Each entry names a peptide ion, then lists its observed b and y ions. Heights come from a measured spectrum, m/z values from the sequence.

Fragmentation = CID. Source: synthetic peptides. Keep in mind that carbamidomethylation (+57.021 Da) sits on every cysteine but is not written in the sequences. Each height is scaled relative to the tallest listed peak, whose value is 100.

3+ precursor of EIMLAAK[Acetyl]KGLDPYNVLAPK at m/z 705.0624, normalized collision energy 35
214.647 7 (y4(2+))
243.134 8 (b2)
244.166 10 (y2)
264.181 2 (y5(2+))
315.203 15 (y3)
374.174 8 (b3)
400.223 2 (b7(2+))
402.734 5 (y7(2+))
428.287 7 (y4)
451.261 64 (y8(2+))
464.270 4 (b8(2+))
487.258 12 (b4)
492.781 9 (b9(2+))
508.774 36 (y9(2+))
527.355 3 (y5)
549.323 21 (b10(2+))
558.296 25 (b5)
565.316 10 (y10(2+))
593.827 6 (y11(2+))
606.836 49 (b11(2+))
629.333 100 (b6)
641.398 32 (y6)
655.363 19 (b12(2+))
657.874 17 (y12(2+))
736.895 5 (b13(2+))
742.927 26 (y13(2+))
778.446 55 (y14(2+))
793.916 12 (b14(2+))
799.438 12 (b7)
804.461 15 (y7)
813.964 91 (y15(2+))
843.450 23 (b15(2+))
870.506 48 (y16(2+))
899.992 39 (b16(2+))
901.514 89 (y8)
927.533 15 (b8)
935.511 60 (b17(2+))
984.037 14 (b18(2+))
984.555 32 (b9)
992.569 12 (y18(2+))
1016.541 31 (y9)
1097.639 12 (b10)
1129.625 2 (y10)
1186.647 3 (y11)
1212.666 13 (b11)

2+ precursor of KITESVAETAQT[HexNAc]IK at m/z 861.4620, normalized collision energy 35
260.197 2 (y2)
343.234 2 (b3)
472.277 17 (b4)
559.309 8 (b5)
564.324 1 (y3)
579.804 8 (b11(2+))
582.311 2 (y9(2+))
625.827 3 (y10(2+))
658.377 100 (b6)
729.414 27 (b7)
731.867 4 (b12(2+))
740.872 5 (y12(2+))
763.420 5 (y5)
788.409 10 (b13(2+))
797.415 17 (y13(2+))
959.504 11 (b9)
993.510 11 (y7)
1030.542 6 (b10)
1064.547 44 (y8)
1158.600 15 (b11)
1163.615 7 (y9)
1250.647 15 (y10)
1379.690 4 (y11)
1462.727 2 (b12)
1480.738 10 (y12)
1575.811 5 (b13)
1593.822 4 (y13)

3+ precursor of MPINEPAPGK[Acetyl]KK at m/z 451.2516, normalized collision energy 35
229.101 2 (b2)
300.197 16 (y5(2+))
342.185 7 (b3)
384.242 14 (y7(2+))
445.313 5 (y3)
502.335 1 (y4)
505.785 10 (y9(2+))
562.327 19 (y10(2+))
585.270 25 (b5)
599.388 14 (y5)
610.854 100 (y11(2+))
753.360 5 (b7)
767.477 3 (y7)